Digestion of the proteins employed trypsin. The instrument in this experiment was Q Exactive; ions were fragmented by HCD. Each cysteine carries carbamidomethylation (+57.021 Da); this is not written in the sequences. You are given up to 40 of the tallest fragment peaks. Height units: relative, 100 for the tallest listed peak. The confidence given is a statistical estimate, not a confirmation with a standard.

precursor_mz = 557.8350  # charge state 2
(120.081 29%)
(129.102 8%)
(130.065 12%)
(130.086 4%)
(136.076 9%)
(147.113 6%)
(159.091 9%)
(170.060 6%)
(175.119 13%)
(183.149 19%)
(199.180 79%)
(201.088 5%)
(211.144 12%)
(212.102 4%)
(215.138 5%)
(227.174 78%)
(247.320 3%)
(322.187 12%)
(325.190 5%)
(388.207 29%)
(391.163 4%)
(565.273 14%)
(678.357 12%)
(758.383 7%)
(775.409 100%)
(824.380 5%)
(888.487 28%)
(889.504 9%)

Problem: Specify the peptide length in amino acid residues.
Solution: A total of 9 residues.

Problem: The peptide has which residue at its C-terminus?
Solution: The residue is arginine (R).

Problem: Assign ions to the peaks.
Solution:
- y1, 175.12
- y2, 322.19
- y4, 565.27
- y5, 678.36
- y6, 775.41
- y6^2+, 388.21
- y7, 888.49
- b2, 227.17
- y6-17, 758.38
- a2, 199.18
- int LP-28, 183.15
- int LP, 211.14
- int PLN, 325.19
- int NEF, 391.16
- F immonium, 120.08

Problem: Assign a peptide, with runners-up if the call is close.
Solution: ILLPLNEFR
Chance of being right: 0.99

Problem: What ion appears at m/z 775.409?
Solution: m/z 775.409 is y6: the last 6 residues (PLNEFR), charge 1+.

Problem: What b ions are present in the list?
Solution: b2.

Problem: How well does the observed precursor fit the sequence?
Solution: By calculation the m/z is 557.8346, which means an error of +0.7 ppm.